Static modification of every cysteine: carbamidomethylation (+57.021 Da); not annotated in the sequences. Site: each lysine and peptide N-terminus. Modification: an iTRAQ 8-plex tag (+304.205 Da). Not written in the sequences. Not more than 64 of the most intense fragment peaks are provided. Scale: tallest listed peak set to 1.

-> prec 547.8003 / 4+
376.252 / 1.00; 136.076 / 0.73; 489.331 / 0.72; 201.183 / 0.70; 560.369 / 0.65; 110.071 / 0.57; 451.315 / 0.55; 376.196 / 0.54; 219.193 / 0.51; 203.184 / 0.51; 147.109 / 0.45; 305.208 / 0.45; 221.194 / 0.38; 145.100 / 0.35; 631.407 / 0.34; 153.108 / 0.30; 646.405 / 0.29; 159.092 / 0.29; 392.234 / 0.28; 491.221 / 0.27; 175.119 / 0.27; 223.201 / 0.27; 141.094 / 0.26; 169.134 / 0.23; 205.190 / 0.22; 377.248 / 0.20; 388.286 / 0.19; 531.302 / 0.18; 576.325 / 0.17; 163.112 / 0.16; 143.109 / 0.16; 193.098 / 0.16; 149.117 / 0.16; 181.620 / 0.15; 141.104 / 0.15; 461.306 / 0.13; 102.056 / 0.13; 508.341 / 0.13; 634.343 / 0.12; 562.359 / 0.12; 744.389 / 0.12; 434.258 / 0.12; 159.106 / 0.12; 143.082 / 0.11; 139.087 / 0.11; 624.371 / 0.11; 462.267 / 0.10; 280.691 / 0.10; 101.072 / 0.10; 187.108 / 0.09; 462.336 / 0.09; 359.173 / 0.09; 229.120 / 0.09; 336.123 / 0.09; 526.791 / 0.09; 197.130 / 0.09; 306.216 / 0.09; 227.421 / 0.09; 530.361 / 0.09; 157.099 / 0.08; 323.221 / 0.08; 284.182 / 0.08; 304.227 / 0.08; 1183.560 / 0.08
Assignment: ALAAAGYDVEKN[Deamidated]NSR - high, 99%
Modified residues: deamidation on N12
Formula: C80[13C]14H154N26[15N]2O31
Observed mass: 2187.172 Da
Order taken from the database: A5-D8, N13-S14
Fragment ions: 175.119 (y1), 376.196 (y3), 491.221 (y4), 462.267 (y5^2), 526.791 (y6^2), 576.325 (y7^2), 376.252 (b1), 489.331 (b2), 560.369 (b3), 631.407 (b4), 359.173 (y3-NH3), 336.123 (int. GYD), 102.056 (imm E), 136.076 (imm Y)

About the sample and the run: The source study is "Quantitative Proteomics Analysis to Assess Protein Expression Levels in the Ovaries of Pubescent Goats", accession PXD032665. This sample is of Capra hircus origin. The sample: strain: Anhui white goat; material: ovary; itraq mix: prepubertal and pubertal ovaries. Digestion was done with trypsin. Mass spectrometer used: Q Exactive HF.